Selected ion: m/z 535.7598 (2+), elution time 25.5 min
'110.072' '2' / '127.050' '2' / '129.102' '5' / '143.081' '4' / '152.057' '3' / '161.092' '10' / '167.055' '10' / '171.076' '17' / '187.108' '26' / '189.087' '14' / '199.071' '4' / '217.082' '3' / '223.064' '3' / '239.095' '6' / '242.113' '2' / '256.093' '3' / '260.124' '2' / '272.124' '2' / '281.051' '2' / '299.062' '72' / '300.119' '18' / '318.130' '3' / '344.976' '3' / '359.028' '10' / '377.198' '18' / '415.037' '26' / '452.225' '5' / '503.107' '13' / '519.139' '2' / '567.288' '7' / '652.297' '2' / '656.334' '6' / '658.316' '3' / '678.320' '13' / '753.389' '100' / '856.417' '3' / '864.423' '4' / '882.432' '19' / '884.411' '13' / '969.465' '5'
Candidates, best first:
1) TSEPSRPEPA: near certain
Mods: none
Monoisotopic mass: 1069.5040 Da
Precursor mass error: +1.0 ppm
Matched intensity: 59%
Backbone bonds with an ion: 6 of 9
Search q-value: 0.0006
Observed mass: 1069.505 Da
Stretches of unproven order: S5-R6, P7-E8, P9-A10
Fragment assignments: y2 +PA at 187.108 | y6 at 656.334 | y7 +P at 753.389 | y7^2 at 377.198 | y8 +E at 882.432 | y9 +S at 969.465 | b2 +TS at 189.087 | b3 +E at 318.130 | b6 +PSR at 658.316 | b8 +PE at 884.411 | y8-18 at 864.423 | b2-18 at 171.076 | b3-18 at 300.119 | a2 at 161.092 | a8 at 856.417 | internal SE-18 at 199.071 | internal SE at 217.082 | internal PSRPE at 567.288

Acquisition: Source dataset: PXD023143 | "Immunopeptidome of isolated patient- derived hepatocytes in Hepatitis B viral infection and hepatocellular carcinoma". The sample originates from Homo sapiens. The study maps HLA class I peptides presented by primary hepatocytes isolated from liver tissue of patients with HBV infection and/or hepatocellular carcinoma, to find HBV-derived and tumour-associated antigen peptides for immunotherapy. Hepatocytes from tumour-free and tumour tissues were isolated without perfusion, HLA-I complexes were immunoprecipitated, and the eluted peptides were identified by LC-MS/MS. Conditions of this sample: extract: HLA-I bound peptides (immunoprecipitation). A protease was not used on the sample before the peptides were measured. Acquisition: HCD on Orbitrap Fusion Lumos.